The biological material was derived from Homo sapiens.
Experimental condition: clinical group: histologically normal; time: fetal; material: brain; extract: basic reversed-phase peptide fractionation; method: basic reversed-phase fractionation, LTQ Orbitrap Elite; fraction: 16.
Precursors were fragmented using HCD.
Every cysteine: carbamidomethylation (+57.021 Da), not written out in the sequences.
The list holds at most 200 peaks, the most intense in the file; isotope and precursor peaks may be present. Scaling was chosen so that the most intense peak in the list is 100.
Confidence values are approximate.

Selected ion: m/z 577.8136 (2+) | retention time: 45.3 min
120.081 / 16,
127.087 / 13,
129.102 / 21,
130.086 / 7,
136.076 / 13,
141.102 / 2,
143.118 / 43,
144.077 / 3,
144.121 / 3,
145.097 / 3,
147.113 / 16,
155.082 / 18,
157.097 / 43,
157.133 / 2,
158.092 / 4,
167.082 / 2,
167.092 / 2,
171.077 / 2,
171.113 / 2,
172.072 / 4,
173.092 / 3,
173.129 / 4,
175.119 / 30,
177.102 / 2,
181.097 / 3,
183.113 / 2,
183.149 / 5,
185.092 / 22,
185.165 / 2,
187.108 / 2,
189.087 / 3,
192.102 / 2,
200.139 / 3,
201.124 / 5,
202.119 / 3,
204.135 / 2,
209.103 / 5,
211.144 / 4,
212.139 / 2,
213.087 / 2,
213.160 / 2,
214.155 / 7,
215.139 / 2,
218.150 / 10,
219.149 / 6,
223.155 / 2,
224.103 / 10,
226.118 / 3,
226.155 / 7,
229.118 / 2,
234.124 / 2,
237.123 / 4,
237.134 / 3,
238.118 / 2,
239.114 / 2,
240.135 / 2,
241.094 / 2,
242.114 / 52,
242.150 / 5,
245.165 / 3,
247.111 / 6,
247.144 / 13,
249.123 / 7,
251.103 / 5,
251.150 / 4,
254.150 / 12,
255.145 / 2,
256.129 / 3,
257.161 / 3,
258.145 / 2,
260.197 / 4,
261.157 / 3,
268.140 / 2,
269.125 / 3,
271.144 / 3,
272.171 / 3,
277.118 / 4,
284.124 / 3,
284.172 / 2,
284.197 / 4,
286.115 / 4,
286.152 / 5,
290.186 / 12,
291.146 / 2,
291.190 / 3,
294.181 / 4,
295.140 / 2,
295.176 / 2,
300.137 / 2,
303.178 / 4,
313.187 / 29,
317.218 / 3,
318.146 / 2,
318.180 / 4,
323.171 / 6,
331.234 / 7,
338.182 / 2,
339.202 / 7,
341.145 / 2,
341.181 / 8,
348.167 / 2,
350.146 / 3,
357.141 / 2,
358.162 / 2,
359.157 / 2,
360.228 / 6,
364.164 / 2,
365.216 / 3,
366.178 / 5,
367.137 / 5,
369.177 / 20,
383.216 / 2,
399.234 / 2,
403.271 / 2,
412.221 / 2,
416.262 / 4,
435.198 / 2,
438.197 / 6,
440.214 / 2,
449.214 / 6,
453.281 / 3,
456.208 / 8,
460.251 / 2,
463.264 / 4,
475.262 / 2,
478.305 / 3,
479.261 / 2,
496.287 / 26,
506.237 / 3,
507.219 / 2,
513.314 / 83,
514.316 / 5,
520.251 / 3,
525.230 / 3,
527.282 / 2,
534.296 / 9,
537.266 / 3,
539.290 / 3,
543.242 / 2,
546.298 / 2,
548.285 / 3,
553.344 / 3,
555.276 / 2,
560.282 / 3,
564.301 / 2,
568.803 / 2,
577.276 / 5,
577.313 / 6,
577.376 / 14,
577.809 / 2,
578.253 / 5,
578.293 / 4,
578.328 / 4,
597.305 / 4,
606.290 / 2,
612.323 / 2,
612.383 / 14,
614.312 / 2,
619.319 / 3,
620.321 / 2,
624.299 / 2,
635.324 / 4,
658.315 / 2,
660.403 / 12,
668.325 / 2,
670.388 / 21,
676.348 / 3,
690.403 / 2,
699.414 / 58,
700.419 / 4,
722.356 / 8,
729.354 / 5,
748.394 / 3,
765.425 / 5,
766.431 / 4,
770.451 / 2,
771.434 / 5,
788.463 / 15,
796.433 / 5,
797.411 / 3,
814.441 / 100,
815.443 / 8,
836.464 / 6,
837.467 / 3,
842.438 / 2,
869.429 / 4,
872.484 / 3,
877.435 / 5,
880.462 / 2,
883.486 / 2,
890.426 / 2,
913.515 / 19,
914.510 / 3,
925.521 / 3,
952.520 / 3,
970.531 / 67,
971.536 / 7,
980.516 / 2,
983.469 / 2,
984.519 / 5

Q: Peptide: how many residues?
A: Peptide length = 11 residues.

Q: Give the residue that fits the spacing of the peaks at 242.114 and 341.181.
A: The residue mass of valine (V) is 99.068, which matches the gap of 99.067.

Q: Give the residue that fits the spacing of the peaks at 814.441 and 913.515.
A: The residue mass of valine (V) is 99.068, which matches the gap of 99.074.

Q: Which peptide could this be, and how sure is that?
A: SPGVDSVPLQR - very high

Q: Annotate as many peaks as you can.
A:
internal PG-28: 127.087
internal PG: 155.082
a2: 157.097
y1-17: 158.092
b2-18: 167.082
y1: 175.119
internal PL-28: 183.149
b2: 185.092
internal SV: 187.108
internal PL: 211.144
internal LQ-28: 214.155
b3-18: 224.103
b3: 242.114
internal LQ: 242.150
internal PGV: 254.150
y2-17: 286.152
y2: 303.178
a4: 313.187
b4-18: 323.171
internal PLQ: 339.202
b4: 341.181
internal GVDS: 359.157
internal PGVD: 369.177
y3-17: 399.234
y3: 416.262
b5-18: 438.197
b5: 456.208
y4-17: 496.287
y4: 513.314
y4 isotope: 514.316
b6-18: 525.230
y10^2+: 534.296
b6: 543.242
internal PGVDSV: 555.276
parent-18^2+: 568.803
parent^2+: 577.809
y5: 612.383
b7-18: 624.299
y6: 699.414
y6 isotope: 700.419
y7-18: 796.433
y7-17: 797.411
y7: 814.441
y7 isotope: 815.443
y8: 913.515
y8 isotope: 914.510
y9-18: 952.520
y9: 970.531
y9 isotope: 971.536

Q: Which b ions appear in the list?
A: b2, b3, b4, b5 and b6.

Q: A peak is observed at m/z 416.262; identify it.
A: Ion y3 is the peak at m/z 416.262: the last 3 residues (LQR), charge 1+.

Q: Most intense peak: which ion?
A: m/z 814.441 is assigned as y7, that is, the last 7 residues (DSVPLQR), charge 1+.